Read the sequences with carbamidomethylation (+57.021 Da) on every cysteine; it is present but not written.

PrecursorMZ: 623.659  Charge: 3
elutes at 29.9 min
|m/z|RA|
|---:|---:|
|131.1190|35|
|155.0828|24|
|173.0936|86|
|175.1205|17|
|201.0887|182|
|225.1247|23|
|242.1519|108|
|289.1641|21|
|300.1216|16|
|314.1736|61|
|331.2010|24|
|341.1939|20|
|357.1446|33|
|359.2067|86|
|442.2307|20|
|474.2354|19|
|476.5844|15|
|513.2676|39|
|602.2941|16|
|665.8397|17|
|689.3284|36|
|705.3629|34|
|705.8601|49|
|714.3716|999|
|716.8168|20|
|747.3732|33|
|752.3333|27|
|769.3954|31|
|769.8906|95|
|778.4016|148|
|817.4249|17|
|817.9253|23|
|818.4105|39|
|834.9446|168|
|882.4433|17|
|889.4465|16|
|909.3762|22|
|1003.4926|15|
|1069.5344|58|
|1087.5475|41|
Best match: AELQPSRPTSLSQDSPR (99%)
PTMs: none; Bond coverage: 11 of 16; Protein match: Protein-glutamine gamma-glutamyltransferase 5 (TGM5, O43548); Location: 476-492; Protein's organism: Homo sapiens; Order taken from the database: A1-E2, S6-R7, P8-T9, S10-L11, S15-P16
Fragment assignments: y1 at 175.1205 | y3 at 359.2067 | y4 at 474.2354 | y5 at 602.2941 | y6 at 689.3284 | y8 at 889.4465 | y10 at 1087.5475 | y12 2+ at 665.8397 | y13 2+ at 714.3716 | y14 2+ at 778.4016 | y15 2+ at 834.9446 | b2 at 201.0887 | b3 at 314.1736 | b4 at 442.2307 | y3-H2O at 341.1939 | y10-H2O at 1069.5344 | y13-H2O 2+ at 705.3629 | y13-NH3 2+ at 705.8601 | y14-H2O 2+ at 769.3954 | y14-NH3 2+ at 769.8906 | b14-NH3 2+ at 747.3732 | a2 at 173.0936 | internal LQ at 242.1519 | internal DSP at 300.1216

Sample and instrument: Organism(s): Homo sapiens. Fragmentation by HCD.